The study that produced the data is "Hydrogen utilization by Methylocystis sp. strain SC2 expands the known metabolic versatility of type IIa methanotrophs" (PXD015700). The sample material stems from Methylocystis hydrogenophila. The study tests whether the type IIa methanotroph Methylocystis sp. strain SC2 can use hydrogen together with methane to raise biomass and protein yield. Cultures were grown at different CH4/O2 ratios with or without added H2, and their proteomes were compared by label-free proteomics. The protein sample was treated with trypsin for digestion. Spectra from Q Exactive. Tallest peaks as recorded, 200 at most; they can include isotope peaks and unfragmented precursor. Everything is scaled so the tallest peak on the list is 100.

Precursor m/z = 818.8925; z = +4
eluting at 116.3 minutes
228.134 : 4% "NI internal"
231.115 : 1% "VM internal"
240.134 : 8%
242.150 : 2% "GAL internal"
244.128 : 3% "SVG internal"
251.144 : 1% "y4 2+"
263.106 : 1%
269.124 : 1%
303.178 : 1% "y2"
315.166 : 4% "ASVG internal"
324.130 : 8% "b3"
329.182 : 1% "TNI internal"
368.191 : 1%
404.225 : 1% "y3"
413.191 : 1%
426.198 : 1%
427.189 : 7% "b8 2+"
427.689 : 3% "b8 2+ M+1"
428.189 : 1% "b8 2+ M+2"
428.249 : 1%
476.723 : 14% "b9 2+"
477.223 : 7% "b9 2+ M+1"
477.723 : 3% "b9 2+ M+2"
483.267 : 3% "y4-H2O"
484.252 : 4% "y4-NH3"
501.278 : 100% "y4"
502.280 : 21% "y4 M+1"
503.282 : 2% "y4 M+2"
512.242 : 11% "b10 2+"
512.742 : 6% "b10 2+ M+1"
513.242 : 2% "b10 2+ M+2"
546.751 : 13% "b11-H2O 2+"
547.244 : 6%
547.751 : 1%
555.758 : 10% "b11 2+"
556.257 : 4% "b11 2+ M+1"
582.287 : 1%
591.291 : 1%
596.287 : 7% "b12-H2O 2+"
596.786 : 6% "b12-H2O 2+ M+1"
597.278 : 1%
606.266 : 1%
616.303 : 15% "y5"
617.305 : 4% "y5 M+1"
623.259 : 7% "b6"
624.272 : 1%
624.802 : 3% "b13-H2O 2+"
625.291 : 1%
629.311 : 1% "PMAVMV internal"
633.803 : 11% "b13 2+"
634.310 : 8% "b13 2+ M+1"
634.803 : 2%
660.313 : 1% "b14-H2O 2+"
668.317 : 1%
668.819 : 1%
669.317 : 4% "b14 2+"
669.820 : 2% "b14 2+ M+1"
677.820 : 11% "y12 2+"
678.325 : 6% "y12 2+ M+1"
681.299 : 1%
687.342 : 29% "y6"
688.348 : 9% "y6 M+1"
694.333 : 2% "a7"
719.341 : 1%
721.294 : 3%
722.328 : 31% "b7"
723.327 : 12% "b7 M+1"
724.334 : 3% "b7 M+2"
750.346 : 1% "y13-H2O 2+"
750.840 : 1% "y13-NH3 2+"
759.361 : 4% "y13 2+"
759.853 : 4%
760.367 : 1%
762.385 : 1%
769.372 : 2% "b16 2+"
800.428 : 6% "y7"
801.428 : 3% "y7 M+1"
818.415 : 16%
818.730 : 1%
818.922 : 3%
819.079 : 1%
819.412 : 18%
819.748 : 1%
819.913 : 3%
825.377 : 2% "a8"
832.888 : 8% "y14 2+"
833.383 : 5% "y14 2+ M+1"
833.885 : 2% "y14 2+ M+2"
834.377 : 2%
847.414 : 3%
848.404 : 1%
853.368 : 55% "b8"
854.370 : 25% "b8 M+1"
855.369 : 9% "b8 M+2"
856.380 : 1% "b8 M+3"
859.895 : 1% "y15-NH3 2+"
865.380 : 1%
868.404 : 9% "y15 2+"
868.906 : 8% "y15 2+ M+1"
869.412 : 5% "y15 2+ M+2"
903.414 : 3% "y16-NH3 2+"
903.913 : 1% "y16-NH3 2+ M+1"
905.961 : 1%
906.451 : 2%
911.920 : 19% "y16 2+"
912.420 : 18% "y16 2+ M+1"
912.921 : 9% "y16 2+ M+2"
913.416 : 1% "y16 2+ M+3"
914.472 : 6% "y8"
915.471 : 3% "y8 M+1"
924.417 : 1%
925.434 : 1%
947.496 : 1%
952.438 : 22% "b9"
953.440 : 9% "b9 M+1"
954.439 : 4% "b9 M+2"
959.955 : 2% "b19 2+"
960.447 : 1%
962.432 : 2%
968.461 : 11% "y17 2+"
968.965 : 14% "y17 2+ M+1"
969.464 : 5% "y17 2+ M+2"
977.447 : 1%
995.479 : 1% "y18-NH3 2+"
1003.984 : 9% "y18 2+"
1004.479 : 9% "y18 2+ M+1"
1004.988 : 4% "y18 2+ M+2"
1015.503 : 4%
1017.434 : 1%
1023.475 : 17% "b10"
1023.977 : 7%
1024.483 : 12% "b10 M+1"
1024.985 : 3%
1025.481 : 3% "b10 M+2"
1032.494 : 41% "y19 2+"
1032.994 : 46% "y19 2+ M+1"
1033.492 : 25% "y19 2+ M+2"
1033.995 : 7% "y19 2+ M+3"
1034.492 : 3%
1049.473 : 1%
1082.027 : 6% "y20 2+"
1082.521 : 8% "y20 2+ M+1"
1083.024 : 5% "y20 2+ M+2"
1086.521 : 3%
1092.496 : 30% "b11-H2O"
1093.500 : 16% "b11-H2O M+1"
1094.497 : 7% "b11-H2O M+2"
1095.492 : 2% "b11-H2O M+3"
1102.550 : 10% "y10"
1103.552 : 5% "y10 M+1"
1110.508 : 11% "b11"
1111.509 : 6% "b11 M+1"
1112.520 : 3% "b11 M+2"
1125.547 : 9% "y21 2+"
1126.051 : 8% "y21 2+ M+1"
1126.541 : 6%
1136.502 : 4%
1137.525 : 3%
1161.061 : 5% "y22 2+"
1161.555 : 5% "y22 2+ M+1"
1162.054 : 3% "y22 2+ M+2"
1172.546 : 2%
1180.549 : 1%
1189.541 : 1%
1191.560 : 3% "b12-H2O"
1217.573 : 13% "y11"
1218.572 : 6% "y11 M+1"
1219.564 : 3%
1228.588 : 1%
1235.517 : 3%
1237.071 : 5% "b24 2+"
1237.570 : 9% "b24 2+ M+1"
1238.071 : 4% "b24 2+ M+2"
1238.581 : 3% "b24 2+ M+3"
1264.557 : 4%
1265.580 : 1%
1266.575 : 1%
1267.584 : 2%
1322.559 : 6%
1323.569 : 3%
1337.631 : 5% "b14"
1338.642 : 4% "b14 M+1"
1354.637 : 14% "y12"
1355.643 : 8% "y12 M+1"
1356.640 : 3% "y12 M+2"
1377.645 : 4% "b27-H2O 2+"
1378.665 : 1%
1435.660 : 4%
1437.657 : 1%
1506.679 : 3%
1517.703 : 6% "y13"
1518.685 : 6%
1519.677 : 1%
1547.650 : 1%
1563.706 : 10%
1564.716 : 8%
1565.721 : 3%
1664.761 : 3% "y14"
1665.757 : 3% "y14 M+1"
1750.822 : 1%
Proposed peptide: DAHPMAVMVASVGALSAFYHDSTNIADPTQR
How sure: high
Modifications: none | Elemental formula: C141H218N40O46S2 | Mass error: +0.6 ppm | Share of listed intensity explained: 84% | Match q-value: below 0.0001 | Measured neutral mass: 3271.541 Da